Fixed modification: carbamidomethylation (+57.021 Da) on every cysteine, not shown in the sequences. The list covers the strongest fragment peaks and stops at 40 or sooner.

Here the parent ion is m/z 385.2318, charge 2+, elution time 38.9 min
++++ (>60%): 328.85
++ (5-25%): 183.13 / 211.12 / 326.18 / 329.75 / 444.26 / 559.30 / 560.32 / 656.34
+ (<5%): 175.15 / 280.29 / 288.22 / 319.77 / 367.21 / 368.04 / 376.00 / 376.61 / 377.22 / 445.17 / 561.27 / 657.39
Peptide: LDPVIGR (confidence 30%); else IPDVGLR (confidence 25%); else IPALAER (confidence 10%); else none of these (confidence 35%)
Ions assigned (first sequence): y6^2 328.85; y4 444.26; b3 326.18; y6 656.34; b2-H2O 211.12; y6 13C 657.39; y4 13C 445.17; y1 175.15

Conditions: This sample is of Escherichia coli origin. Experimental condition: method: C18 nanoLC, Orbitrap Fusion Lumos, positive mode, DDA CID. Enzymatic digestion was performed using trypsin. The spectra were recorded with CID fragmentation. Fragment m/z values are accurate only to about 0.5.